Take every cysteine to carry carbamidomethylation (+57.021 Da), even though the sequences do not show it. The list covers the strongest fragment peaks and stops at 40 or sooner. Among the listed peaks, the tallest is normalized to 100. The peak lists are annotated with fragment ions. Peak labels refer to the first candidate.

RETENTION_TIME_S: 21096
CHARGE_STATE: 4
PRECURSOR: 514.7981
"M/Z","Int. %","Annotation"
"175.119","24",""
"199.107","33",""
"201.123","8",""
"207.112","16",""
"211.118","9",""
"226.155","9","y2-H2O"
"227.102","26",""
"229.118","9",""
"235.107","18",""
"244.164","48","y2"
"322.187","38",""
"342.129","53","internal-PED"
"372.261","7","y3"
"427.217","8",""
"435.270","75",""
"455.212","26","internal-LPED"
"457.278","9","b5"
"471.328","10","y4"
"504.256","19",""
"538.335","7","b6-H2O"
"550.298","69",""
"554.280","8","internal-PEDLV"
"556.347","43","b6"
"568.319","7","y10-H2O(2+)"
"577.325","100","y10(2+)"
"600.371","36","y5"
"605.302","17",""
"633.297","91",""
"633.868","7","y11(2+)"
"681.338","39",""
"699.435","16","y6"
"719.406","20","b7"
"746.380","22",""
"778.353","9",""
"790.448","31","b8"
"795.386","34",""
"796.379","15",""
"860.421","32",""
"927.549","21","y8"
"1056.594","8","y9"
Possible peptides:
1) KIGASVYALPEDLVEVKPK: 0.99
Elemental formula: C95H158N22O28; Calculated monoisotopic mass: 2055.1616 Da; Mass error: +0.8 ppm; Matched intensity: 43%; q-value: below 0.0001; From protein: Fimbrin (TRIADDRAFT_59479, B3S5U5); Residues: 585-603
Another precursor seems to contribute: ARFEELNMDLFR/3 at m/z 514.26, with 175.119 -> y1, 322.187 -> y2, 435.270 -> y3, 504.256 -> b4, 550.298 -> y4, 633.297 -> b5, 681.338 -> y5, 746.380 -> b6, 795.386 -> y6, 860.421 -> b7

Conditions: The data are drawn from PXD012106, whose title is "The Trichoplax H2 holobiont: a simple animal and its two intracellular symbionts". Species of origin: Trichoplax sp. H2. The sample: material: whole animals. Proteolytic enzyme: trypsin. Fragmentation was carried out by HCD, with Q Exactive as the instrument.